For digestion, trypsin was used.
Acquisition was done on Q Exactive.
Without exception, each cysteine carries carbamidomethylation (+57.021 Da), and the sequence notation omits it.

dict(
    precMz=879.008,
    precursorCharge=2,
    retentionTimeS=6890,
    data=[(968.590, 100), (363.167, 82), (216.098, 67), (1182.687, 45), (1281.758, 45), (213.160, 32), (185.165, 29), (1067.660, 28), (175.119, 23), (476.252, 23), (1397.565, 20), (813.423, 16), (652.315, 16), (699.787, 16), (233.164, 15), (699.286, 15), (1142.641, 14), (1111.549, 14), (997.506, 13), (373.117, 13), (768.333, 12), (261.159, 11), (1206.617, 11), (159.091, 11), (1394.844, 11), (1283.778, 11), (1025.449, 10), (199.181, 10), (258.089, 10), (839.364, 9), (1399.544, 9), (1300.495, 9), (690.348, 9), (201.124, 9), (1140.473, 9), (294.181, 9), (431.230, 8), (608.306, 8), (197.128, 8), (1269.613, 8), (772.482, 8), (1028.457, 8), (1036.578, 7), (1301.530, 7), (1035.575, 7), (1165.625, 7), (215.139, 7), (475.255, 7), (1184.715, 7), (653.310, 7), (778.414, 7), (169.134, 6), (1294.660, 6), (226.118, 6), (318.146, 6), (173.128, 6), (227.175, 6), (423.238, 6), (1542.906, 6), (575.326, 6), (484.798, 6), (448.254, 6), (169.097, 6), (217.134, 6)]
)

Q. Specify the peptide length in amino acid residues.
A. The peptide is 16 residues long.

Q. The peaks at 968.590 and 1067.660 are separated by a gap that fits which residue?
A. The gap equals 99.070 and corresponds to valine (V), which has a residue mass of 99.068.

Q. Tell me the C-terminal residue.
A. Arginine (R).

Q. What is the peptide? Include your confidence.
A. TNFIVDVPVGKELLGR
Confidence in the match: firm, 99%

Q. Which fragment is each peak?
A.
  169.134 int(VP-CO)
  175.119 y1
  185.165 int(IV-CO)
  197.128 int(VP)
  199.181 int(LL-CO)
  213.160 int(IV)
  216.098 b2
  227.175 int(LL)
  233.164 int(FI-CO)
  261.159 int(FI)
  363.167 b3
  448.254 a4
  475.255 int(FIVD)
  476.252 b4
  484.798 y9²⁺
  575.326 b5
  690.348 b6
  968.590 y9
  1067.660 y10
  1182.687 y11
  1281.758 y12
  1394.844 y13

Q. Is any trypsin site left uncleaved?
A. 1, after K11.